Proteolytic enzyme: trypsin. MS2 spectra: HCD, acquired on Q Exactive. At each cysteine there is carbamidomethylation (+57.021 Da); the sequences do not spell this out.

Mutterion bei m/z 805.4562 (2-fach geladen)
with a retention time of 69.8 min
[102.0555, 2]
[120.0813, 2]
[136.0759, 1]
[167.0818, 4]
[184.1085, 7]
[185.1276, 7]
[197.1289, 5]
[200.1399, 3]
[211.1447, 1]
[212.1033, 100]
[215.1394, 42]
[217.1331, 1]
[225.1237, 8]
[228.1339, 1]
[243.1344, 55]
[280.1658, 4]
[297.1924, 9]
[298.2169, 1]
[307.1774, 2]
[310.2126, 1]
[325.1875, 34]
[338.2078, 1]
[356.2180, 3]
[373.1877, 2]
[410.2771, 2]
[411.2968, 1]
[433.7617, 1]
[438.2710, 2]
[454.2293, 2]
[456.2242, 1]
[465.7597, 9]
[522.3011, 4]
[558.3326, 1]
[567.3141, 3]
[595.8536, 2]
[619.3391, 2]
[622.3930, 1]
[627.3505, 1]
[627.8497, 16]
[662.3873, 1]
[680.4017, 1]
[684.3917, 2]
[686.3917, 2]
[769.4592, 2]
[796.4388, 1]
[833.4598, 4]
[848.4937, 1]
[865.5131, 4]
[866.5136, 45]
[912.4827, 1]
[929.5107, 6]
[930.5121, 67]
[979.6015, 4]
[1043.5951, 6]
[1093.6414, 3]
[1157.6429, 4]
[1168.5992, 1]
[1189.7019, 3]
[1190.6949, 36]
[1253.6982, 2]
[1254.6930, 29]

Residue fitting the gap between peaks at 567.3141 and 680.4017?
The step is 113.0876; leucine or isoleucine (L/I) has residue mass 113.0841 and matches it.

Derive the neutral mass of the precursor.
Subtract 1.00728 from the m/z and multiply the result by 2: 1608.898 Da.

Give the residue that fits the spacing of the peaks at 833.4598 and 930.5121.
Difference 97.0523, in line with proline (P) (residue mass 97.0528).

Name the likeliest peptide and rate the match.
ELIPNIPFQM(+15.99)LLR(+10.01) 0.99

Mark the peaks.
a1+ (102.06), F immonium (120.08), int. PN-CO (184.11), y1+ (185.13), int. NI-CO (200.14), int. IP (211.14), int. PN (212.10), a2+ (215.14), b2-H2O+ (225.12), int. NI (228.13), b2+ (243.13), int. IPN (325.19), b3-H2O+ (338.21), b3+ (356.22), int. PFQ (373.19), y3+ (411.30), y7-CH4SO++ (433.76), int. LIPN (438.27), y7++ (465.76), y8++ (522.30), y4+ (558.33), b5+ (567.31), y10-CH4SO++ (595.85), y10-NH3++ (619.34), y5-CH4SO+ (622.39), y10++ (627.85), b6-H2O+ (662.39), b6+ (680.40), y11++ (684.39), y5+ (686.39), y6-CH4SO+ (769.46), y6+ (833.46), y7-CH4SO+ (866.51), y7+ (930.51), y8-CH4SO+ (979.60), y8+ (1043.60), y9-CH4SO+ (1093.64), y9+ (1157.64), y10-CH4SO+ (1190.69), y10+ (1254.69)

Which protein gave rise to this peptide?
Pyruvate carboxylase, mitochondrial (PC, P11498, Homo sapiens), residues 632 to 644.